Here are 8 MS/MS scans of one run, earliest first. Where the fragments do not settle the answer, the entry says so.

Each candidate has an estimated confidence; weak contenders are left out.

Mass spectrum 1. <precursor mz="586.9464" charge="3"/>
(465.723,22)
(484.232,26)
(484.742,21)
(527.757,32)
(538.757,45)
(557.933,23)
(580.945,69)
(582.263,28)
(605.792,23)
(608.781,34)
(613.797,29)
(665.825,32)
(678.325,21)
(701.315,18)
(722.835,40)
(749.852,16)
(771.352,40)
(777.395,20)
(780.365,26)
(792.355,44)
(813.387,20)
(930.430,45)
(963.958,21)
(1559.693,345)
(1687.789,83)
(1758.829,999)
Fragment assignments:
- 465.723: y9^2
- 580.945: precursor-18^3
- 608.781: y12^2
- 722.835: y14^2
- 771.352: y15-18^2
- 930.430: y9
- 1559.693: y15
- 1687.789: y16
- 1758.829: precursor
Candidate: AKDDISQAHSTAQGSN[+0.9840]K - 0.55; AKDDISQAHSTAQ[+0.9840]GSNK - 0.20
The site of the modification is ambiguous.

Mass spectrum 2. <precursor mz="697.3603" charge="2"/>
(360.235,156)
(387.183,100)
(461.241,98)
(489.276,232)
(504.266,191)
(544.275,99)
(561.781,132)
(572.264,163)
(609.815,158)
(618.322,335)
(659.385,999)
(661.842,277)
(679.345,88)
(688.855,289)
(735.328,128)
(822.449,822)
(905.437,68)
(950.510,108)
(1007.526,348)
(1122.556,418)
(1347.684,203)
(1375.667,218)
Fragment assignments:
- 360.235: y2
- 387.183: b4
- 489.276: y3
- 504.266: y8^2
- 544.275: a6
- 561.781: y9^2
- 572.264: b6
- 609.815: y10-17^2
- 618.322: y10^2
- 659.385: y5
- 661.842: y11^2
- 688.855: precursor-17^2
- 735.328: b7
- 822.449: y6
- 905.437: b9
- 950.510: y7
- 1007.526: y8
- 1122.556: y9
Candidate: ASLDGQYGLEK[+57.0215]R - 0.70

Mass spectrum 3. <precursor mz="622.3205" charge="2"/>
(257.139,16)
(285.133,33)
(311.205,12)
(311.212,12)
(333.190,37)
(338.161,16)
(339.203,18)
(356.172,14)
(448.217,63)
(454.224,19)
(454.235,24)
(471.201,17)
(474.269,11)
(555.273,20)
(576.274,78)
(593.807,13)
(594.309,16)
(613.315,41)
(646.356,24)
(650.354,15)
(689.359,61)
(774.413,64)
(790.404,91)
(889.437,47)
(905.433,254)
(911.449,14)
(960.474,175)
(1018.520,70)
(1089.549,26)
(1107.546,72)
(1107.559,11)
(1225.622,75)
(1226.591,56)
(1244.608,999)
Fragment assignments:
- 333.190: y3
- 339.203: b4
- 448.217: y4
- 454.224: b5
- 555.273: b6
- 576.274: y5
- 593.807: y11^2
- 594.309: y11^2 iso1
- 613.315: precursor-18^2
- 650.354: b7-18
- 689.359: y6
- 790.404: y7
- 905.433: y8
- 911.449: b9
- 1018.520: y9
- 1089.549: y10
Candidate: GPAIDTIQN[+0.9840]TGR - 0.99
Chemical formula: C51H86N16O20
Calculated mass: 1242.6204 Da
Cleavages seen: 9 of 11
Source protein: Uncharacterized protein (A0A6M4B9V7)

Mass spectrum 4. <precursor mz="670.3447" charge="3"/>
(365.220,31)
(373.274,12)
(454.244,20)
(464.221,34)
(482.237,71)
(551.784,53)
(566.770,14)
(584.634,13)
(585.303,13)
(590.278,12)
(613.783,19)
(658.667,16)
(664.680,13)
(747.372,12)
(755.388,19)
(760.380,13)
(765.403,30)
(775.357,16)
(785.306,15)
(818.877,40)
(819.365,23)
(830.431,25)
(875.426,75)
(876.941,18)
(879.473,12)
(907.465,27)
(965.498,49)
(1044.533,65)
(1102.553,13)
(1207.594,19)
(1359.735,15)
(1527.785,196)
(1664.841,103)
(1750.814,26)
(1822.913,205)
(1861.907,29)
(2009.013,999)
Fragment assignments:
- 373.274: y3
- 454.244: b10^2
- 464.221: b5-18
- 482.237: b5
- 551.784: y9^2
- 584.634: y16^3
- 755.388: y14-18^2
- 818.877: b16^2
- 875.426: b17^2
- 879.473: a10
- 907.465: b10
- 965.498: y8
- 1044.533: b11
- 1102.553: y9
- 1207.594: b12
- 1527.785: y14
- 1664.841: y15
- 1822.913: y17
- 2009.013: precursor
Candidate: SVASHPAGSIHYQGEDLLK - 0.90
Chemical formula: C88H137N25O29
Calculated mass: 2008.0014 Da
Cleavages seen: 9 of 18

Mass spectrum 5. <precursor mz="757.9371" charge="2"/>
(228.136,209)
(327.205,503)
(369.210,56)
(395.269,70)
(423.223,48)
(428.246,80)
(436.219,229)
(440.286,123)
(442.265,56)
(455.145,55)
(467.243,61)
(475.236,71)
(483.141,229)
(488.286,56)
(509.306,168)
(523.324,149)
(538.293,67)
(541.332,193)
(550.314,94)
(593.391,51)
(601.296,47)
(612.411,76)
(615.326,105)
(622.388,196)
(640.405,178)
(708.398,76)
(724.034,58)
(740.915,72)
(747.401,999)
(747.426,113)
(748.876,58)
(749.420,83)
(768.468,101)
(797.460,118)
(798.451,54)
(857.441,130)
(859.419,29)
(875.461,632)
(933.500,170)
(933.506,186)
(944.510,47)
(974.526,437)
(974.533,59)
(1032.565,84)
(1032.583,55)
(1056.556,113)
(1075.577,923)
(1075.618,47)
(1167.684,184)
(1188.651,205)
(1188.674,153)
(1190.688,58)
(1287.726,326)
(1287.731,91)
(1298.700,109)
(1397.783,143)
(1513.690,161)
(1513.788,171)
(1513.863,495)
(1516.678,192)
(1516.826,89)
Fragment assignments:
- 228.136: b2
- 327.205: b3
- 436.219: y3
- 440.286: b4
- 442.265: int. QVIT
- 523.324: b5-18
- 538.293: y9^2
- 541.332: b5
- 601.296: int. PTIAW[+31.9898]
- 612.411: a6
- 622.388: b6-18
- 640.405: b6
- 708.398: y12^2
- 747.401: y6
- 749.420: precursor-17^2
- 768.468: b7
- 857.441: y7-18
- 875.461: y7
- 974.533: y8
- 1075.577: y9
- 1188.651: y10
- 1287.731: y11
- 1397.783: y12-18
Candidate: VQVITVQPTIAW[+31.9898]K - 0.85
Chemical formula: C70H115N17O20
Calculated mass: 1513.8504 Da
Cleavages seen: 8 of 12

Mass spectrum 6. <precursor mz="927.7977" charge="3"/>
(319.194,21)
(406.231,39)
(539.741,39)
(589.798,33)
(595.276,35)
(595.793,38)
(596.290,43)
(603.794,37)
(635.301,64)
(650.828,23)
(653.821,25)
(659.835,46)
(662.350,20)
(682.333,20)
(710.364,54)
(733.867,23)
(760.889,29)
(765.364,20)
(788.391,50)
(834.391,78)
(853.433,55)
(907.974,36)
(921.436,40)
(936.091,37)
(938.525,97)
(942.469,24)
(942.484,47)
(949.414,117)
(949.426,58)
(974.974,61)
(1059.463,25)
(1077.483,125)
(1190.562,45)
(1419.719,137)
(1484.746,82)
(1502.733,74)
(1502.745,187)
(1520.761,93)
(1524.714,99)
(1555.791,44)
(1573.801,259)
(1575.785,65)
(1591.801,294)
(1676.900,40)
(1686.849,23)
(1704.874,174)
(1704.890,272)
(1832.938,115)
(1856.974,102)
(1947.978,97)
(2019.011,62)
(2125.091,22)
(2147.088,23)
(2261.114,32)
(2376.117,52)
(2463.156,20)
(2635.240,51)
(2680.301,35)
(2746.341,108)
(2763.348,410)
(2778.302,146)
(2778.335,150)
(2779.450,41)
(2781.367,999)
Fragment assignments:
- 319.194: y3
- 406.231: y4
- 595.793: y11^2
- 596.290: y11^2 iso1
- 635.301: y6
- 650.828: b11-18^2
- 659.835: b11^2
- 662.350: b5
- 710.364: b12^2
- 760.889: b13^2
- 834.391: y8
- 907.974: b16-18^2
- 949.426: y9
- 1059.463: y10-18
- 1077.483: y10
- 1190.562: y11
- 1419.719: b12
- 1502.745: b13-18
- 1520.761: b13
- 1573.801: b14-18
- 1591.801: b14
- 1676.900: a15
- 1686.849: b15-18
- 1704.874: b15
- 1832.938: b16
- 1947.978: b17
- 2019.011: b18
- 2147.088: b19
- 2261.114: b20
- 2376.117: b21
- 2463.156: b22
- 2635.240: b24
- 2781.367: precursor
Candidate: EIFSK[+57.0215]QTADQLTTAIQDAQNDSATK - 0.55; [+57.0215]-EIFSKQTADQLTTAIQDAQNDSATK - 0.10; E[+57.0215]IFSKQTADQLTTAIQDAQNDSATK - 0.05
The site of the modification is ambiguous.

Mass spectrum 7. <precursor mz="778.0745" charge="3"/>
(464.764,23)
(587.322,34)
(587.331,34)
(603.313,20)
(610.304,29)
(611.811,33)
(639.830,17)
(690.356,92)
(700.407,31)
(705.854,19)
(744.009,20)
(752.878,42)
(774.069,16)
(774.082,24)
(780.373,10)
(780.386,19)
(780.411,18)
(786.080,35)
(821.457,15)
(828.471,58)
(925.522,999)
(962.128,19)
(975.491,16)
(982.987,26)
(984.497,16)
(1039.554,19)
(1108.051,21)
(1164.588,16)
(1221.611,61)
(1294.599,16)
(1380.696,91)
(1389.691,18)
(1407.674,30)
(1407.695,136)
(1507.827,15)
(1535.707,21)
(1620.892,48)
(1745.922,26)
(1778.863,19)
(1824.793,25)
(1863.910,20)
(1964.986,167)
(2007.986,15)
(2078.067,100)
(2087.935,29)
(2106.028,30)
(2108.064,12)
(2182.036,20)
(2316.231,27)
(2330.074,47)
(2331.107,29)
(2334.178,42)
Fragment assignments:
- 587.322: y5
- 700.407: y6
- 752.878: b13^2
- 828.471: y8
- 925.522: y9
- 1164.588: b10
- 1221.611: b11
- 1389.691: b12-18
- 1407.695: b12
- 1778.863: y16
- 2106.028: y19
Candidate: LLVDIHEQSEGWPGAINQVAR - 0.90
Chemical formula: C103H162N30O32
Calculated mass: 2331.1971 Da
Cleavages seen: 8 of 20

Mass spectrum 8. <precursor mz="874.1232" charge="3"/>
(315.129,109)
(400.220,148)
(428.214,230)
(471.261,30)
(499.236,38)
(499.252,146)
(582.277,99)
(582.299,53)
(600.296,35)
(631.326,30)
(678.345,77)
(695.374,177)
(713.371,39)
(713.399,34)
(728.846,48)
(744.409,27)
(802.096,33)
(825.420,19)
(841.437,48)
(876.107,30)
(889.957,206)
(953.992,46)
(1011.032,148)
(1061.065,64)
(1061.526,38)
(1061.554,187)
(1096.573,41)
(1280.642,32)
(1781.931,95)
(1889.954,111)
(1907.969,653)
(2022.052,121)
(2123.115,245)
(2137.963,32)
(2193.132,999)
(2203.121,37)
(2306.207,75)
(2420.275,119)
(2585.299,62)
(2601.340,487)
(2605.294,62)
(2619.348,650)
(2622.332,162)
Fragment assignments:
- 315.129: b3
- 400.220: a4
- 428.214: b4
- 499.252: b5
- 600.296: b6
- 695.374: b7-18
- 713.371: b7
- 841.437: b8
- 889.957: y15^2
- 953.992: y16^2
- 1061.065: y18^2
- 1096.573: y19^2
- 1889.954: y16-17
- 2619.348: precursor
Candidate: AENIATIQPLITWVDTEHNAVQR as its M+1 isotope - 0.75; AENIATIQPLITWVDTEHN[+0.9840]AVQR - 0.05; AENIATIQ[+0.9840]PLITWVDTEHNAVQR - 0.05
Source protein: Baseplate (A0A6M4B767)

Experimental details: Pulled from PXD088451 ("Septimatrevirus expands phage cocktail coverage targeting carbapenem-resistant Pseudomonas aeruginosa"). Protease used: trypsin. The data come from timsTOF HT.